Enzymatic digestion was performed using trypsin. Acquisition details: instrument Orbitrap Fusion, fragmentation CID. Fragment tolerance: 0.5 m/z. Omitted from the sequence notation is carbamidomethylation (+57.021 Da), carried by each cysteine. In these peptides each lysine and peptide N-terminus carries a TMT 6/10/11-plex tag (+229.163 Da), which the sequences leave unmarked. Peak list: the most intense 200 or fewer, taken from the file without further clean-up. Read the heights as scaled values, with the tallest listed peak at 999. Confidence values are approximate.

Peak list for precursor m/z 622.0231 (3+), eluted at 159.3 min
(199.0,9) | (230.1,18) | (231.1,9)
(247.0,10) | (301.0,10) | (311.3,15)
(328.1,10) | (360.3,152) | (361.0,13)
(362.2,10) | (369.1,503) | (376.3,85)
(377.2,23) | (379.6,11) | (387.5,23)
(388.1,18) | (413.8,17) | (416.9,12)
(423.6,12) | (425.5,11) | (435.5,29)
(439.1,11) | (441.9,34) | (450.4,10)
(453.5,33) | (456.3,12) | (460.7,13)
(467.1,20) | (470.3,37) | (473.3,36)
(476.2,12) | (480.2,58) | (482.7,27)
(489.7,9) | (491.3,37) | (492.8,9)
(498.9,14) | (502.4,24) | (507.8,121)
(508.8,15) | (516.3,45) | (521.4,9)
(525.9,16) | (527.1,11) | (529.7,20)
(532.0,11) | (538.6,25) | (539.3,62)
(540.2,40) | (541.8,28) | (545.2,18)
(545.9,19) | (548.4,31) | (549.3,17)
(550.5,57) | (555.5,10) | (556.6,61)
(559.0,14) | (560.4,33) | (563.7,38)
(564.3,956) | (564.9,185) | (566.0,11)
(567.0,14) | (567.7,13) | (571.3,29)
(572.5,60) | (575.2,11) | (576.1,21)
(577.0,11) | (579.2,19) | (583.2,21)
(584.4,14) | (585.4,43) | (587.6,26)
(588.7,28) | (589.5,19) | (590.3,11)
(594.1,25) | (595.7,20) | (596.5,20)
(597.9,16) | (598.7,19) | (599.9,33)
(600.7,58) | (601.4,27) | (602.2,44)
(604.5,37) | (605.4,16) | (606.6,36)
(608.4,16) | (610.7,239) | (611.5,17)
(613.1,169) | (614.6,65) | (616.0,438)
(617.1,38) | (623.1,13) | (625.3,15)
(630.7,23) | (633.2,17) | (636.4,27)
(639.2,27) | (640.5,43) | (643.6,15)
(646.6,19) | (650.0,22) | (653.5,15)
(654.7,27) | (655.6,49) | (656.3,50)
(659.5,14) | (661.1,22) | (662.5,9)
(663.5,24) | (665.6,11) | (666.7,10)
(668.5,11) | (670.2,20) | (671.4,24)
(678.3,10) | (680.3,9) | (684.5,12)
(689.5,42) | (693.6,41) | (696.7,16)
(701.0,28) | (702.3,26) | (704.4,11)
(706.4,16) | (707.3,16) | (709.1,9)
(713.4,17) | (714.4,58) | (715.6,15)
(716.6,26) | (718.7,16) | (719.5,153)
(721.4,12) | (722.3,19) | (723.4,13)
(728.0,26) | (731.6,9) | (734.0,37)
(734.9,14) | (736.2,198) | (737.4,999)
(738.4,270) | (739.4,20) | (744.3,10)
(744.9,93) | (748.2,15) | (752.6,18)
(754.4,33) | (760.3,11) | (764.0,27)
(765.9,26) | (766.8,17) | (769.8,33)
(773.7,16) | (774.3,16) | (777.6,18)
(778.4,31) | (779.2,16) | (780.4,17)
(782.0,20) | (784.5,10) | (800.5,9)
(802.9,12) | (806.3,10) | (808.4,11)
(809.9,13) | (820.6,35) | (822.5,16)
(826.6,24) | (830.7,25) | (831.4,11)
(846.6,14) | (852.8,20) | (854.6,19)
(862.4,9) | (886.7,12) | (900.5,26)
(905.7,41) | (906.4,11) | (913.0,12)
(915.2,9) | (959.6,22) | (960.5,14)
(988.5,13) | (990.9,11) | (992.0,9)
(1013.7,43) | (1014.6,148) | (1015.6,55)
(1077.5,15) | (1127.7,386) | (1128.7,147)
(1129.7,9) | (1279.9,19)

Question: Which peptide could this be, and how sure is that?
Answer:
1) WQGLWNIPTYK | 0.99

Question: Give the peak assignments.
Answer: 369.1 is y4²⁺, 376.3 is y1, 377.2 is y1+i, 507.8 is b6²⁺, 516.3 is a2, 539.3 is y2, 564.3 is b7²⁺, 601.4 is b3, 613.1 is b8²⁺, 616.0 is p-H2O³⁺, 640.5 is y3, 714.4 is b4, 715.6 is b4+i, 719.5 is y4-H2O, 736.2 is b10-H2O²⁺, 737.4 is y4, 738.4 is y4+i, 744.9 is b10²⁺, 900.5 is b5, 1014.6 is b6, 1015.6 is b6+i, 1127.7 is b7, 1128.7 is b7+i

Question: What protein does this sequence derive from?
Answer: Phosphatidylserine synthase 2 (PTDSS2, Q9BVG9), residues 275 to 285.

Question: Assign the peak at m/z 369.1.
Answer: Peak at m/z 369.1, assigned y4²⁺: the last 4 residues (PTYK), charge 2+.